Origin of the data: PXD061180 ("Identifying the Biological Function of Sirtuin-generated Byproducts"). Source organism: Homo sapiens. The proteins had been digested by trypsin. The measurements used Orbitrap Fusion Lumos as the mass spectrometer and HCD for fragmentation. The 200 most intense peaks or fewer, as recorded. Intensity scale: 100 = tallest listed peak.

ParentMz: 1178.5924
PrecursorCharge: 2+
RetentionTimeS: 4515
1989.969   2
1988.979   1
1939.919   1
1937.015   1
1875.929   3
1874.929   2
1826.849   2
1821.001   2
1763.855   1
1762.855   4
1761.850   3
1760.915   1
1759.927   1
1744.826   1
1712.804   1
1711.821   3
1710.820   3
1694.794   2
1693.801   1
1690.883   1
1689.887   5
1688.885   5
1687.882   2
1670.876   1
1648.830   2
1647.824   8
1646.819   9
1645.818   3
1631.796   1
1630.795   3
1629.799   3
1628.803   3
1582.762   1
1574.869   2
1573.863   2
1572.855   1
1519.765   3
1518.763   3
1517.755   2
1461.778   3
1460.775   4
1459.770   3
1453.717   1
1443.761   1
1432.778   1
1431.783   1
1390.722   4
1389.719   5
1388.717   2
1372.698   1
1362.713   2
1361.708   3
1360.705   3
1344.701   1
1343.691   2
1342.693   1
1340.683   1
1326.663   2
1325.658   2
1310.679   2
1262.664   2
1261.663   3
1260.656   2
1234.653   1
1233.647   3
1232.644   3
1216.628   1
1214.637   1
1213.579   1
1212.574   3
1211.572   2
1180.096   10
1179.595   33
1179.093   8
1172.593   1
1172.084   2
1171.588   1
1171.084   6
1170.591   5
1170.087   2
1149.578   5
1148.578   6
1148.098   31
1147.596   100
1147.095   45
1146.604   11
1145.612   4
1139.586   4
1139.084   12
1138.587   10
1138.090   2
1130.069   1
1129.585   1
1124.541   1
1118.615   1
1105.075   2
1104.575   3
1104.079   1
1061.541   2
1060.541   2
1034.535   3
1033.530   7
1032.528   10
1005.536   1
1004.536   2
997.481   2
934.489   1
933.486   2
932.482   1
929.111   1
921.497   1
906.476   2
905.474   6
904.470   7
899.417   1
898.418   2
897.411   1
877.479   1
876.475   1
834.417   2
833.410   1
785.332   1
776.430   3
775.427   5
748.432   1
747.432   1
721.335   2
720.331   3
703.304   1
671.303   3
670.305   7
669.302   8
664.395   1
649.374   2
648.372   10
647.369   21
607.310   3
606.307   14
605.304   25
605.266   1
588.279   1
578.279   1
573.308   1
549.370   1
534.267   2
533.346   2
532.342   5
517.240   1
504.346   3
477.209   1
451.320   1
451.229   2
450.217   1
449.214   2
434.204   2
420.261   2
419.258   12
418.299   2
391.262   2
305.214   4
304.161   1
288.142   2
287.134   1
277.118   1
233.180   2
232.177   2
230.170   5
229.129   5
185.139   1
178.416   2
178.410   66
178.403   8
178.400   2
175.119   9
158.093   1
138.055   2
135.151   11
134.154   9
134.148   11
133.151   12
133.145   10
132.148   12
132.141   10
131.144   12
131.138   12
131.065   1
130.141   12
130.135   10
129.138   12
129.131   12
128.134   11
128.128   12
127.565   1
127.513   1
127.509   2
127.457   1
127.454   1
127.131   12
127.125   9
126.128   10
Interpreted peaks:
175.12,y1 +R
304.16,y2 +E
451.23,y3 +F
669.30,y5 +AM(+15.99)
897.41,y7 +LD
1124.54,y9 +QV
1211.57,y10 +S
419.26,b1 +(+304.21)-N
532.34,b2 +L
647.37,b3 +D
775.43,b4 +Q
904.47,b5 +E
1032.53,b6 +Q
1145.61,b7 +L
1232.64,b8 +S
1360.71,b9 +Q
1459.77,b10 +V
1572.86,b11 +L
1687.88,b12 +D
158.09,y1-NH3
287.13,y2-NH3
434.20,y3-NH3
534.27,y4-CH4SO
605.30,y5-CH4SO
720.33,y6-CH4SO
833.41,y7-CH4SO
932.48,y8-CH4SO
1060.54,y9-CH4SO
1260.66,y11-CH4SO
1388.72,y12-CH4SO
1517.76,y13-CH4SO
1645.82,y14-CH4SO
1214.64,b8-H2O
1342.69,b9-H2O
391.26,a1
504.35,a2
747.43,a4
876.48,a5
1004.54,a6
1431.78,a10
1170.09,parent-NH3++
305.21,tag ion
126.13,reporter ion
127.13,reporter ion
127.13,reporter ion
128.13,reporter ion
128.13,reporter ion
129.13,reporter ion
129.14,reporter ion
130.14,reporter ion
130.14,reporter ion
131.14,reporter ion
131.14,reporter ion
132.14,reporter ion
132.15,reporter ion
133.15,reporter ion
133.15,reporter ion
134.15,reporter ion
134.15,reporter ion
135.15,reporter ion
420.26,b1 isotope
533.35,b2 isotope
606.31,y5-CH4SO isotope
607.31,y5-CH4SO 2nd isotope
648.37,b3 isotope
649.37,b3 2nd isotope
670.31,y5 isotope
671.30,y5 2nd isotope
721.34,y6-CH4SO isotope
748.43,a4 isotope
776.43,b4 isotope
877.48,a5 isotope
905.47,b5 isotope
906.48,b5 2nd isotope
1005.54,a6 isotope
1033.53,b6 isotope
1034.54,b6 2nd isotope
1061.54,y9-CH4SO isotope
1212.57,y10 isotope
1213.58,y10 2nd isotope
1233.65,b8 isotope
1234.65,b8 2nd isotope
1361.71,b9 isotope
1362.71,b9 2nd isotope
1432.78,a10 isotope
1460.78,b10 isotope
1461.78,b10 2nd isotope
1518.76,y13-CH4SO isotope
1519.77,y13-CH4SO 2nd isotope
Shortlist:
1) (+304.21)-NLDQEQLSQVLDAM(+15.99)FER 99%
Precursor error: +0.1 ppm | Bond coverage: 15 of 16 | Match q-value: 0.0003 | Source protein: cAMP-dependent protein kinase type II-alpha regulatory subunit (PRKAR2A, P13861) | Precursor neutral mass: 2355.170 Da | Order not shown by the fragments: A13-M14